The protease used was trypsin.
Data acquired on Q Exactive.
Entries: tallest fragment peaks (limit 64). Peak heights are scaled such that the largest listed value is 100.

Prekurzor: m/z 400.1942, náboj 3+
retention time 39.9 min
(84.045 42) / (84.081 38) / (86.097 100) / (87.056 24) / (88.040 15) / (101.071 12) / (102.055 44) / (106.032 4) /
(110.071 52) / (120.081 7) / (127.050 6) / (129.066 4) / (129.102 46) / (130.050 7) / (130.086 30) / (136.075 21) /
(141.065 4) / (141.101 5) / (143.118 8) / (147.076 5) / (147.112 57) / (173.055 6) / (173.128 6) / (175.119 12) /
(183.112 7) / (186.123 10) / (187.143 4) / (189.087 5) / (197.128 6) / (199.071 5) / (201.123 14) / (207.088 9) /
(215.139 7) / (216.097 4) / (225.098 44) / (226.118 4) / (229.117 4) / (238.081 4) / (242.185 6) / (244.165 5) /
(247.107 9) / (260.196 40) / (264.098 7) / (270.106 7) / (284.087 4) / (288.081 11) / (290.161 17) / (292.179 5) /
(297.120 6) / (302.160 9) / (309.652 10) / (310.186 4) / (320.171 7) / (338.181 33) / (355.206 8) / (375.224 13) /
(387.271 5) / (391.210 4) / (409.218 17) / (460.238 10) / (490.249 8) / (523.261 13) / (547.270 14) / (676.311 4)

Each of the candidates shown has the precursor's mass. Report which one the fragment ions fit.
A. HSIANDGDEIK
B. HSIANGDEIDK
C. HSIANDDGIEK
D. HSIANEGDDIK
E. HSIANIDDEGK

D - HSIANEGDDIK.

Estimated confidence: 99%
Interpreted peaks: 86.097 [imm(L/I)]; 147.112 [y1]; 110.071 [imm(H)]; 129.102 [y1-H2O]; 225.098 [b2]; 102.055 [imm(E)]; 84.045 [imm(E-H2O)]; 260.196 [y2]; 84.081 [imm(K-NH3)]; 338.181 [b3]; 130.086 [y1-NH3]; 87.056 [imm(N)]; 409.218 [b4]; 88.040 [imm(D)]; 547.270 [y5]; 201.123 [int. SI]; 375.224 [y3]; 523.261 [b5]; 288.081 [int. GDD]; 207.088 [b2-H2O]; 490.249 [y4]; 320.171 [b3-H2O]; 183.112 [int. SI-H2O]; 173.128 [int. SI-CO]; 173.055 [int. GD]; 242.185 [y2-H2O]; 310.186 [a3]; 391.210 [b4-H2O]; 229.117 [int. DI]; 676.311 [y6]